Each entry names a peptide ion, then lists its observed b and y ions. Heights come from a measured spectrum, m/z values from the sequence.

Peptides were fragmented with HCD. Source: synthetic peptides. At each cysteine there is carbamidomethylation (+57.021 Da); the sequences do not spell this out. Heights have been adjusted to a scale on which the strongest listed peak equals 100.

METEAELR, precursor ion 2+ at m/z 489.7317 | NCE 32
m/z=175.12 i=12.0 id=y1
m/z=261.09 i=31.0 id=b2
m/z=288.20 i=22.0 id=y2
m/z=359.69 i=2.0 id=y6^2+
m/z=362.14 i=4.0 id=b3
m/z=417.25 i=8.0 id=y3
m/z=488.28 i=32.0 id=y4
m/z=617.33 i=23.0 id=y5
m/z=718.37 i=100.0 id=y6
m/z=847.42 i=32.0 id=y7

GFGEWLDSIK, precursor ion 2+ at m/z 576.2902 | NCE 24
m/z=147.11 i=6.0 id=y1
m/z=205.10 i=35.0 id=b2
m/z=260.20 i=2.0 id=y2
m/z=262.12 i=15.0 id=b3
m/z=347.23 i=6.0 id=y3
m/z=381.21 i=4.0 id=y6^2+
m/z=391.16 i=12.0 id=b4
m/z=462.26 i=14.0 id=y4
m/z=474.25 i=4.0 id=y8^2+
m/z=547.78 i=9.0 id=y9^2+
m/z=575.34 i=22.0 id=y5
m/z=577.24 i=6.0 id=b5
m/z=690.32 i=3.0 id=b6
m/z=761.42 i=55.0 id=y6
m/z=805.35 i=1.0 id=b7
m/z=890.46 i=12.0 id=y7
m/z=947.48 i=100.0 id=y8
m/z=1005.47 i=1.0 id=b9

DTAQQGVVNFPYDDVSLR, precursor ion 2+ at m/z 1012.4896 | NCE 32
m/z=175.12 i=13.0 id=y1
m/z=217.08 i=15.0 id=b2
m/z=288.12 i=6.0 id=b3
m/z=288.20 i=5.0 id=y2
m/z=375.24 i=19.0 id=y3
m/z=416.18 i=18.0 id=b4
m/z=474.30 i=24.0 id=y4
m/z=544.24 i=14.0 id=b5
m/z=589.33 i=24.0 id=y5
m/z=601.26 i=19.0 id=b6
m/z=700.33 i=20.0 id=b7
m/z=704.36 i=8.0 id=y6
m/z=799.39 i=7.0 id=b8
m/z=804.90 i=1.0 id=y14^2+
m/z=867.42 i=5.0 id=y7
m/z=913.44 i=3.0 id=b9
m/z=964.47 i=100.0 id=y8
m/z=1060.51 i=8.0 id=b10
m/z=1111.54 i=33.0 id=y9
m/z=1225.58 i=55.0 id=y10
m/z=1324.65 i=54.0 id=y11
m/z=1423.72 i=8.0 id=y12
m/z=1480.74 i=23.0 id=y13
m/z=1608.80 i=4.0 id=y14

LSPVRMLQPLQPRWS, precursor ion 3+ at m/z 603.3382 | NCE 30
m/z=106.05 i=2.0 id=y1
m/z=201.12 i=20.0 id=b2
m/z=273.15 i=4.0 id=y4^2+
m/z=442.24 i=19.0 id=y7^2+
m/z=448.23 i=1.0 id=y3
m/z=463.27 i=4.0 id=b8^2+
m/z=511.79 i=4.0 id=b9^2+
m/z=545.28 i=42.0 id=y4
m/z=673.34 i=30.0 id=y5
m/z=684.39 i=2.0 id=b6
m/z=706.39 i=4.0 id=y11^2+
m/z=755.92 i=4.0 id=y12^2+
m/z=786.43 i=7.0 id=y6
m/z=797.47 i=4.0 id=b7
m/z=804.45 i=100.0 id=y13^2+
m/z=847.96 i=18.0 id=y14^2+
m/z=883.48 i=42.0 id=y7
m/z=925.53 i=15.0 id=b8
m/z=1011.54 i=2.0 id=y8
m/z=1135.67 i=2.0 id=b10

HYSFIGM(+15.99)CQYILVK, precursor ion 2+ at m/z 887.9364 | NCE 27
m/z=147.11 i=17.0 id=y1
m/z=246.18 i=24.0 id=y2
m/z=301.13 i=100.0 id=b2
m/z=359.27 i=25.0 id=y3
m/z=388.16 i=14.0 id=b3
m/z=472.35 i=9.0 id=y4
m/z=535.23 i=17.0 id=b4
m/z=570.73 i=9.0 id=b9^2+
m/z=635.41 i=2.0 id=y5
m/z=648.31 i=32.0 id=b5
m/z=652.27 i=48.0 id=b10^2+
m/z=708.81 i=17.0 id=b11^2+
m/z=763.47 i=3.0 id=y6
m/z=765.35 i=9.0 id=b12^2+
m/z=852.37 i=9.0 id=b7
m/z=923.50 i=8.0 id=y7
m/z=1070.54 i=4.0 id=y8
m/z=1127.56 i=43.0 id=y9
m/z=1140.46 i=13.0 id=b9
m/z=1240.64 i=15.0 id=y10
m/z=1303.52 i=22.0 id=b10
m/z=1387.71 i=15.0 id=y11
m/z=1416.61 i=27.0 id=b11
m/z=1474.74 i=55.0 id=y12
m/z=1529.69 i=17.0 id=b12
m/z=1628.76 i=8.0 id=b13
m/z=1637.81 i=13.0 id=y13

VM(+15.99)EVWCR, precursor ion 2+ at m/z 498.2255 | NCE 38
m/z=175.12 i=25.0 id=y1
m/z=247.11 i=20.0 id=b2
m/z=335.15 i=18.0 id=y2
m/z=376.15 i=17.0 id=b3
m/z=448.69 i=1.0 id=y6^2+
m/z=521.23 i=59.0 id=y3
m/z=620.30 i=54.0 id=y4
m/z=749.34 i=100.0 id=y5
m/z=896.38 i=9.0 id=y6